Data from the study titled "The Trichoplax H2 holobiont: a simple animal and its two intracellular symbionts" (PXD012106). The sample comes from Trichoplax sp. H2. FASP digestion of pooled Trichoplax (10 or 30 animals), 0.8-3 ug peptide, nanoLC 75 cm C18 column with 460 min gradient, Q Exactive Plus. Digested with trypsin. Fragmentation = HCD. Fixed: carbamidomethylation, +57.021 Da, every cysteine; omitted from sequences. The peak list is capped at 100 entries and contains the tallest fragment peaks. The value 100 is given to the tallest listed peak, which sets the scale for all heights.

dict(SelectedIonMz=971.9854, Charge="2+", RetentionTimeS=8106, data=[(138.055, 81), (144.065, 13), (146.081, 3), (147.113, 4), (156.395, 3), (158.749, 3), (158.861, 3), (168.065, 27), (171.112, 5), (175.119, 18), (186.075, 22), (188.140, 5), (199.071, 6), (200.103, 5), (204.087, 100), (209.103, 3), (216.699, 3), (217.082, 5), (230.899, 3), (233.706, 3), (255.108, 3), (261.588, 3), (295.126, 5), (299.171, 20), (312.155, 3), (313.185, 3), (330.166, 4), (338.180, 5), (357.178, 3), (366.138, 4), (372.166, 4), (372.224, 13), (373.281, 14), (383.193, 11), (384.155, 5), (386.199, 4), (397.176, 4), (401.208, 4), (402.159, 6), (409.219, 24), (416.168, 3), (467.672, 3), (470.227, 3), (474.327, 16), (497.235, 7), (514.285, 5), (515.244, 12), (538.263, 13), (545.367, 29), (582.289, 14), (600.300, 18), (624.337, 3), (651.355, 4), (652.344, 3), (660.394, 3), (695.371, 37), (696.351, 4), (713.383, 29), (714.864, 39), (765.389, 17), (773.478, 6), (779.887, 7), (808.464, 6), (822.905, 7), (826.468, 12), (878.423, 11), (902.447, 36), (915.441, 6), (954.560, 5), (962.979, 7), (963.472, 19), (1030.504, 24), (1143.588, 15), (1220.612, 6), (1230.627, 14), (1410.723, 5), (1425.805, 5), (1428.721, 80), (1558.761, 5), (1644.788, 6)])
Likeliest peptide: LGQSEPTSLQHNLEAYR (high, 99%)
Elemental formula: C83H131N25O29
Intensity explained: 40%
Order not fixed by the main ion series: P6-T7, N12-L13
Annotated peaks: 171.112 is b2, 175.119 is y1, 299.171 is b3, 338.180 is y2, 357.178 is int(NLE), 386.199 is b4, 402.159 is int(GQSE), 409.219 is y3, 497.235 is b5-H2O, 515.244 is b5, 538.263 is y4, 714.864 is y12 2+, 765.389 is y6, 822.905 is y14 2+, 878.423 is y15-NH3 2+, 902.447 is y7, 915.441 is y16 2+, 962.979 is precursor-H2O 2+, 963.472 is precursor-NH3 2+, 1030.504 is y8, 1143.588 is y9, 1230.627 is y10, 1410.723 is y12-H2O, 1428.721 is y12, 1644.788 is y14